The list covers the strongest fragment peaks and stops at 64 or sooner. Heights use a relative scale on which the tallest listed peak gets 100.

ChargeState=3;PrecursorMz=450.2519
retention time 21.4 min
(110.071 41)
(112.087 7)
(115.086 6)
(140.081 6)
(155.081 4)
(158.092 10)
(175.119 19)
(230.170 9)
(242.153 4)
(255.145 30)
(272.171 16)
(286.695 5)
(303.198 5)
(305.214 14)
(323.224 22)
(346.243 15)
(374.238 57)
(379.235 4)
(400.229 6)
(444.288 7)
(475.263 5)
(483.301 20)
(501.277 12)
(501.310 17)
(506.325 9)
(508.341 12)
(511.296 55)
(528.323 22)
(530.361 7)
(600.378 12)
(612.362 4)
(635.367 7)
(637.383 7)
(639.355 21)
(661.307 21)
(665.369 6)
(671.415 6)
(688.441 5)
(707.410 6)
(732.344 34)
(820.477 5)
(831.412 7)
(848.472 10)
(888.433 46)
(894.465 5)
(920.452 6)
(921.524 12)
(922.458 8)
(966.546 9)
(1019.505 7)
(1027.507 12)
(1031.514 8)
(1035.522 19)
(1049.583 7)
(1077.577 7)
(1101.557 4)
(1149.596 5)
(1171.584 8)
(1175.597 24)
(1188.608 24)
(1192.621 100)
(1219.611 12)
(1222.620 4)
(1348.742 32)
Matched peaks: immonium R-NH3 (112.09), y1-NH3 (158.09), y1 (175.12), y2-NH3 (255.15), y2 (272.17), cleaved tag (305.21), y3 (400.23), b6++ (475.26), y4 (501.28), b2-NH3 (501.31), b3-NH3 (600.38), y5 (661.31), b4-NH3 (671.42), b4 (688.44), y6 (732.34), a5 (820.48), y7 (831.41), b5 (848.47), y8 (888.43), a7 (1049.58), b7 (1077.58), prec (1348.74)
Matches:
* (tmtpro)-RGVAC(cam)TQPR - 0.99
Modifications: a TMTpro tag on the N-terminus and carbamidomethylation on C5
Matched intensity: 34%
Bonds covered: 8 of 8
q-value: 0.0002
Source protein: ATP-dependent RNA helicase DHX15 (Dhx15, O35286)
Neutral mass: 1347.734 Da
Order not shown by the fragments: none

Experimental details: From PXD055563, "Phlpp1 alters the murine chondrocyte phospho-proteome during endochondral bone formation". Taxon: Mus musculus. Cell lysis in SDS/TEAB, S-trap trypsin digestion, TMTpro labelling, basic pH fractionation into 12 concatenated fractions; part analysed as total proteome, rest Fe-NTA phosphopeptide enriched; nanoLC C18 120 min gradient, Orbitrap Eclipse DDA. Experimental condition: material: chondrocytes; extract: total protein (unenriched); fraction: 10. Enzyme: trypsin.